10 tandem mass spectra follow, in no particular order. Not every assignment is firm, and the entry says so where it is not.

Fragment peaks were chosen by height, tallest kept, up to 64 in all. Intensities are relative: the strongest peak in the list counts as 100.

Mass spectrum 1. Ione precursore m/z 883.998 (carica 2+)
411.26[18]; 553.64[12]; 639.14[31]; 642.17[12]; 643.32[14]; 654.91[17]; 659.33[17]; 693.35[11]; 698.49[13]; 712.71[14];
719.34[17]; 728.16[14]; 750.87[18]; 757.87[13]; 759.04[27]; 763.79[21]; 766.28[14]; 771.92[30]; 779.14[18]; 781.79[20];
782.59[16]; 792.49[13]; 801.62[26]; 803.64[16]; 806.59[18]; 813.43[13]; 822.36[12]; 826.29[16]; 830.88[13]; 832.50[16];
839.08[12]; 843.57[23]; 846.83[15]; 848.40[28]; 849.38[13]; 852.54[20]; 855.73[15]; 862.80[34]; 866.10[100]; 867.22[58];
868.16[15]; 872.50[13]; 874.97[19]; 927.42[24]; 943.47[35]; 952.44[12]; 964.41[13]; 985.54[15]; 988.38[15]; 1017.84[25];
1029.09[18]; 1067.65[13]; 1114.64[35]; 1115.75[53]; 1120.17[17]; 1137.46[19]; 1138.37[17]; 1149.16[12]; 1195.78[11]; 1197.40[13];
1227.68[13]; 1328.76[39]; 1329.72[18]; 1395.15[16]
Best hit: NPGAVTIEGLLEEALLK
Probability: 90%
Other possibilities: n/a
Calculated monoisotopic mass: 1765.9826 Da; Intensity explained: 14%; Observed mass: 1765.981 Da; Residues the ladder does not order: N1-V5, G9-L10, L11-K17
Marked peaks: y9 (985.54); y10 (1114.64); y11 (1227.68); y12 (1328.76); b10 (952.44); b9-NH3 (822.36); a5 (411.26); prec-H2O++ (874.97); y12 iso1 (1329.72)

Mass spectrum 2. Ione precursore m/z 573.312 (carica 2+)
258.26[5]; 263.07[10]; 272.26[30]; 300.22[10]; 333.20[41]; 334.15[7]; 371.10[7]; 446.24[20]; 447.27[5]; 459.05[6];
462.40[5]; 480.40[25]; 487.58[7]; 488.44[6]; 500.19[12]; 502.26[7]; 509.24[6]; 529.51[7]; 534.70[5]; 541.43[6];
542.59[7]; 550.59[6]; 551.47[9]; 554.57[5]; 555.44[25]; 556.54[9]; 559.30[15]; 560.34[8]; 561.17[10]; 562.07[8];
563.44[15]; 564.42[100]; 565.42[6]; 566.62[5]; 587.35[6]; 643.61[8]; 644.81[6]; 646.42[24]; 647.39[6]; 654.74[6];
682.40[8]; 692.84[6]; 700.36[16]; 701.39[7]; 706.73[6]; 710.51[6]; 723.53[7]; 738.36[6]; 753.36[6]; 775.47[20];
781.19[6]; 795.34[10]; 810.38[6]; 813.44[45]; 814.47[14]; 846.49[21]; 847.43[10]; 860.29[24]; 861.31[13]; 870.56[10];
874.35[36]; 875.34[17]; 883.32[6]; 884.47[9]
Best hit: GEIAESLLGTR
Probability: 99%
Other possibilities: n/a
Calculated monoisotopic mass: 1144.6088 Da; Intensity explained: 57%; Observed mass: 1144.609 Da; Residues the ladder does not order: G1-E2, T10-R11
Marked peaks: y3 (333.20); y4 (446.24); y5 (559.30); y6 (646.42); y7 (775.47); y8 (846.49); y9++ (480.40); b3 (300.22); b5 (500.19); b6 (587.35); b7 (700.36); b8 (813.44); b9 (870.56); y2-H2O (258.26); y5-H2O (541.43); b7-H2O (682.40); b8-H2O (795.34); a3 (272.26); prec-H2O++ (564.42); y4 iso1 (447.27); y6 iso1 (647.39); b7 iso1 (701.39); b8 iso1 (814.47); y8 iso1 (847.43)

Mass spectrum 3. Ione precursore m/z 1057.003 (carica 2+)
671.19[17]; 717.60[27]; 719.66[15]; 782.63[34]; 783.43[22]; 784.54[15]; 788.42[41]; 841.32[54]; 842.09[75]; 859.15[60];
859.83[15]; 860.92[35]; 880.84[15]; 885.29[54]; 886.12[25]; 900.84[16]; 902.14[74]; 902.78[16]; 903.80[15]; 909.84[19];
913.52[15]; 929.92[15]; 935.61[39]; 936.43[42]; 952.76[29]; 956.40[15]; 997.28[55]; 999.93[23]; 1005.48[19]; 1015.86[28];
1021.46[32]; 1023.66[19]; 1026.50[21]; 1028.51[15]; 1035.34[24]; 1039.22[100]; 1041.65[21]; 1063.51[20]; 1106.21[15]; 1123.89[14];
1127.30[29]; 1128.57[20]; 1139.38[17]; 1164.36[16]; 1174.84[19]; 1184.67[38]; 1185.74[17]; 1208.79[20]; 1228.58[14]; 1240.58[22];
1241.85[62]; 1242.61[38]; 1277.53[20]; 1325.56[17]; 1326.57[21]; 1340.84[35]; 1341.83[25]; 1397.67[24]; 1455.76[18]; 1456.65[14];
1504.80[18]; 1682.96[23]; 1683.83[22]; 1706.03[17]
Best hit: NETSPEDVGGMHAASGILTAR
Probability: 99%
Other possibilities: n/a
Calculated monoisotopic mass: 2111.9906 Da; Intensity explained: 27%; Observed mass: 2111.991 Da; Residues the ladder does not order: P5-E6, G10-A13, S15-R21
Marked peaks: y7 (717.60); y8 (788.42); y12 (1184.67); y13 (1241.85); y14 (1340.84); y14++ (671.19); y15 (1455.76); y17++ (841.32); y18++ (885.29); y19++ (935.61); y20++ (999.93); b13 (1325.56); y12 iso1 (1185.74); y14 iso1 (1341.83); y15 iso1 (1456.65)

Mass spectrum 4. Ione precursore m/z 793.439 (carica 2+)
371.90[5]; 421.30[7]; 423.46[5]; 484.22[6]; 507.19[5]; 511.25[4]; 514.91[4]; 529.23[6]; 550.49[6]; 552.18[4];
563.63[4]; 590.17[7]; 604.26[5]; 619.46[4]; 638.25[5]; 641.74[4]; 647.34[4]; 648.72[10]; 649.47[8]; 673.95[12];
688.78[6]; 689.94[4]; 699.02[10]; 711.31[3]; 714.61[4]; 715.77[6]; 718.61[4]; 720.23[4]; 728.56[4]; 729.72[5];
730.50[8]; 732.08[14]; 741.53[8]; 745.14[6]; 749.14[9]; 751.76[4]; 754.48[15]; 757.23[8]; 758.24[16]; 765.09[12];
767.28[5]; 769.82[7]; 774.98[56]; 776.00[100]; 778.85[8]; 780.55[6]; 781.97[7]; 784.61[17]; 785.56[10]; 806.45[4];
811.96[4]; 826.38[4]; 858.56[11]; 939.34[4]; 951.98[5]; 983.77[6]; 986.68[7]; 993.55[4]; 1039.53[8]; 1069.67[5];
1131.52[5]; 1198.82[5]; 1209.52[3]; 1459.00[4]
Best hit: ATQANGGKPLPLYQK
Probability: 98%
Other possibilities: n/a
Calculated monoisotopic mass: 1584.8624 Da; Intensity explained: 15%; Observed mass: 1584.863 Da; Residues the ladder does not order: T2-G7, P9-L10, P11-K15
Marked peaks: y5 (648.72); y7 (858.56); y8 (986.68); y14++ (758.24); b8 (728.56); y3-NH3 (421.30); y14-H2O++ (749.14); b8-NH3 (711.31); prec-H2O++ (784.61)

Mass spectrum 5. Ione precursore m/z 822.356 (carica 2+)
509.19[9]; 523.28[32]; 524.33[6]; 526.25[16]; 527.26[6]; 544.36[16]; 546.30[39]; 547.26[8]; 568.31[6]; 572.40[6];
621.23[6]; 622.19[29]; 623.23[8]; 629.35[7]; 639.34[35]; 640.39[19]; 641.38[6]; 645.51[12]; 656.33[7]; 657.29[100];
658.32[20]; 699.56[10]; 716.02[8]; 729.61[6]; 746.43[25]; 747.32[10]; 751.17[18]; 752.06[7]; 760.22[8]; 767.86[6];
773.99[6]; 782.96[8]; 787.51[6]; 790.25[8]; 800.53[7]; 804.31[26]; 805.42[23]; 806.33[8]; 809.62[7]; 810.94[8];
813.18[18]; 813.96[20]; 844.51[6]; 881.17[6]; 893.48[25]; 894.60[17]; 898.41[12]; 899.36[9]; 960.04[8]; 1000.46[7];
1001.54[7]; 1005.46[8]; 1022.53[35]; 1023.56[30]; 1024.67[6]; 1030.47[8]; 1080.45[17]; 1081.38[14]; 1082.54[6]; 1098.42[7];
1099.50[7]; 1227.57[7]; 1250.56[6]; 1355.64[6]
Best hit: DMM[+15.9949]DIEFTVQENR
Probability: 70%
Other possibilities: DM[+15.9949]MDIEFTVQENR, 30%
The site of the modification is ambiguous.
Observed mass: 1642.697 Da
Marked peaks under the best match: y4 (546.30); y5 (645.51); y6 (746.43); y7 (893.48); y8 (1022.53); y9++ (568.31); y10 (1250.56); y11++ (699.56); b4 (509.19); b5 (622.19); b6 (751.17); b7 (898.41); b9 (1098.42); b11 (1355.64); y8-NH3 (1005.46); b9-H2O (1080.45); y4 iso1 (547.26); b5 iso1 (623.23); y6 iso1 (747.32); b6 iso1 (752.06); y7 iso1 (894.60); b7 iso1 (899.36); b9-H2O iso1 (1081.38)

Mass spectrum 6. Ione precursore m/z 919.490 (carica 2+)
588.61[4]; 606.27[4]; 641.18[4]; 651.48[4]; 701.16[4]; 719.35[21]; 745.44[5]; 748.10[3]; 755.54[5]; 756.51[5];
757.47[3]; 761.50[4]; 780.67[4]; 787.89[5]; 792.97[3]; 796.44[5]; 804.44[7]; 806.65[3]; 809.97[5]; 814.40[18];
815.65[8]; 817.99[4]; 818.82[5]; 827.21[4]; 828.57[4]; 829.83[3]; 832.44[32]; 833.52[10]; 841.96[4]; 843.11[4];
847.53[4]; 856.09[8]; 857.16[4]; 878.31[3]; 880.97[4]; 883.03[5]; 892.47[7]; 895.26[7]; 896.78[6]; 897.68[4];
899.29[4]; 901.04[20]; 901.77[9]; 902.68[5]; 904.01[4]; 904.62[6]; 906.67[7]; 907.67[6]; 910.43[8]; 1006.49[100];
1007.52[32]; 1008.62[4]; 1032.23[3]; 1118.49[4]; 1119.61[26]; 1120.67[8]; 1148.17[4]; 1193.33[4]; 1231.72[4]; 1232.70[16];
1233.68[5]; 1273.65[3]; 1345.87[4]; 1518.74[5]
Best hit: LDYTLLLPFSGEGVTGR
Probability: 90%
Other possibilities: n/a
Calculated monoisotopic mass: 1836.9622 Da; Intensity explained: 56%; Observed mass: 1836.965 Da; Residues the ladder does not order: L1-T4, P8-R17
Marked peaks: y10 (1006.49); y11 (1119.61); y12 (1232.70); y13 (1345.87); b5 (606.27); b6 (719.35); b7 (832.44); y8-NH3 (745.44); y9-NH3 (892.47); b7-H2O (814.40); a7 (804.44); prec-H2O++ (910.43); b7 iso1 (833.52); y10 iso1 (1007.52); y11 iso1 (1120.67); y12 iso1 (1233.68)

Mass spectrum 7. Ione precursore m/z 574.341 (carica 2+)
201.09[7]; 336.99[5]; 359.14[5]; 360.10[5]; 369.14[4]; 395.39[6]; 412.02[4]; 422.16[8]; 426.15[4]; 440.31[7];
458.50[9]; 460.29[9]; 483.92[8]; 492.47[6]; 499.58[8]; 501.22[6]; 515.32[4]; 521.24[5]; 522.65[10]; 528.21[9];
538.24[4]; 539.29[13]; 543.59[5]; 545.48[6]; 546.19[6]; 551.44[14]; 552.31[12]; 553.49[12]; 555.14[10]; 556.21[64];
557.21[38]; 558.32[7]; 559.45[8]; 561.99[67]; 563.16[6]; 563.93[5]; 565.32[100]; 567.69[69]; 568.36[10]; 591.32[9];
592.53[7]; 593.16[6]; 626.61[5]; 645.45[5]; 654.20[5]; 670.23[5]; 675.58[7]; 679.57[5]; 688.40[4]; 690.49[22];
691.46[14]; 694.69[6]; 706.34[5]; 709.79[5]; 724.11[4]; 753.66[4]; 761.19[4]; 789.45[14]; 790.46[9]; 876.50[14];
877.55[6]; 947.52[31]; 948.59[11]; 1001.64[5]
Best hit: SLASVVMSILK
Probability: 99%
Other possibilities: n/a
Calculated monoisotopic mass: 1146.6682 Da; Intensity explained: 33%; Observed mass: 1146.667 Da; Residues the ladder does not order: S1-L2, S8-L10
Marked peaks: y4 (460.29); y5 (591.32); y6 (690.49); y7 (789.45); y8 (876.50); y9 (947.52); b2 (201.09); b4 (359.14); b7 (688.40); b10 (1001.64); b5-H2O (440.31); b6-H2O (539.29); prec-H2O++ (565.32); y7 iso1 (790.46); y8 iso1 (877.55); y9 iso1 (948.59)

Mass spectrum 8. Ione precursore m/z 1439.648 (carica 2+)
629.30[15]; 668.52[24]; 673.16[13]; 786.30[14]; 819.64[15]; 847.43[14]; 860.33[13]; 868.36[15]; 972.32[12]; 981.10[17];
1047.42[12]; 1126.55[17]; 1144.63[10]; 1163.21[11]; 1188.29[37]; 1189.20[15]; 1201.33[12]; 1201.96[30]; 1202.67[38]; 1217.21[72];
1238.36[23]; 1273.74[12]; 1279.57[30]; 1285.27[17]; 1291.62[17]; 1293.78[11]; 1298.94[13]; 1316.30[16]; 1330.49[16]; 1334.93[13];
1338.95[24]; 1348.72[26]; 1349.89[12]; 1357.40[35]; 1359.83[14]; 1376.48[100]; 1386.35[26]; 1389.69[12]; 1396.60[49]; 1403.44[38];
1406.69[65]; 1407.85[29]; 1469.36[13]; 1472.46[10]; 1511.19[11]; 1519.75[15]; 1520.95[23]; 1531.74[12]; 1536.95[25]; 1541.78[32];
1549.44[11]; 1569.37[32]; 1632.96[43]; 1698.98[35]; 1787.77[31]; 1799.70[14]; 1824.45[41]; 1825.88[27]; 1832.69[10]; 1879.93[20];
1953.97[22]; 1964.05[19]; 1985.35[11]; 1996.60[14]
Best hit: LGAVNDDDDDTDLIDEDSLLTEEDLK
Probability: 90%
Other possibilities: n/a
Calculated monoisotopic mass: 2877.2775 Da; Intensity explained: 17%; Observed mass: 2877.281 Da; Residues the ladder does not order: L1-D9, D10-D12, E16-D17, S18-L19, L20-K26
Marked peaks: y7 (847.43); y9 (1047.42); y11 (1291.62); y12 (1406.69); y13 (1519.75); y14 (1632.96); y17 (1964.05); b14 (1472.46); y10-H2O (1144.63); y12-NH3 (1389.69); y12 iso1 (1407.85)

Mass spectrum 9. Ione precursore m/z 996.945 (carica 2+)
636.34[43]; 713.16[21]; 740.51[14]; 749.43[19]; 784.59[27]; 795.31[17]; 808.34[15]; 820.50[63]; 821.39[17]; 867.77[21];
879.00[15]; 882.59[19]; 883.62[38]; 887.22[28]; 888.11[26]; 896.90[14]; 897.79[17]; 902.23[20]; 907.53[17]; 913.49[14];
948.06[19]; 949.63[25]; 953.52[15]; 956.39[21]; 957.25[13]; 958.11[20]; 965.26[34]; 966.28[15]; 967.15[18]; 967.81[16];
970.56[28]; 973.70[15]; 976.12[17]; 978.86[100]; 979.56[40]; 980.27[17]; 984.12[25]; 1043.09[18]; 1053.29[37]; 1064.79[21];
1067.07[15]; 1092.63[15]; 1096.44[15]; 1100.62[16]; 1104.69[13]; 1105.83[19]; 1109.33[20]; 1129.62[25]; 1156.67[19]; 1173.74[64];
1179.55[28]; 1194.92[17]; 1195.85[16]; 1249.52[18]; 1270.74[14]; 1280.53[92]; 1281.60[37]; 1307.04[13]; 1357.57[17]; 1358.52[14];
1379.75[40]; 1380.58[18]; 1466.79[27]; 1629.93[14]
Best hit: AEYYSVTDDEALDAFQR
Probability: 99%
Other possibilities: n/a
Calculated monoisotopic mass: 1991.8749 Da; Intensity explained: 33%; Observed mass: 1991.875 Da; Residues the ladder does not order: A1-Y3, D13-R17
Marked peaks: y5 (636.34); y6 (749.43); y7 (820.50); y8 (949.63); y10 (1179.55); y11 (1280.53); y12 (1379.75); y13 (1466.79); y14 (1629.93); b10 (1173.74); b12 (1357.57); y7 iso1 (821.39); y11 iso1 (1281.60); b12 iso1 (1358.52); y12 iso1 (1380.58)

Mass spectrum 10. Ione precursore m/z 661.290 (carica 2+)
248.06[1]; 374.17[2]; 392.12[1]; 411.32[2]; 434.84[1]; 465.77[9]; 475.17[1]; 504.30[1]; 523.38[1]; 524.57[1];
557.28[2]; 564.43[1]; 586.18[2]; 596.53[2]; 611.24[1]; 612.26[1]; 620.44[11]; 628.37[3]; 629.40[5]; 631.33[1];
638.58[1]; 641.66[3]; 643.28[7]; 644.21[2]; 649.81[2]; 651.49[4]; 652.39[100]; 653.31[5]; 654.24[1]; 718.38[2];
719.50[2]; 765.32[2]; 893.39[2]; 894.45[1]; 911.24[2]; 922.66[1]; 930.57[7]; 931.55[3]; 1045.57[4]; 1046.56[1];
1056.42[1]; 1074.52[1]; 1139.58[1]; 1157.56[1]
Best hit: EM[+15.9949]DPDGHIYTK
Probability: 99%
Other possibilities: n/a
Calculated monoisotopic mass: 1320.5656 Da; Intensity explained: 67%; Observed mass: 1320.565 Da; Residues the ladder does not order: E1-M2, P4-I8, T10-K11
Marked peaks: y3 (411.32); y8 (930.57); y8++ (465.77); y9 (1045.57); b9 (1074.52); b6-H2O (643.28); b8-H2O (893.39); prec-H2O++ (652.39); b6-H2O iso1 (644.21); b8-H2O iso1 (894.45); y8 iso1 (931.55); y9 iso1 (1046.56)

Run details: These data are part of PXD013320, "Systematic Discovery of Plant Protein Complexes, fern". Taxonomy: Ceratopteris richardii. For digestion, trypsin was used. Instrument for these spectra: Orbitrap Fusion. MS2 resolution: low (0.5 m/z tolerance).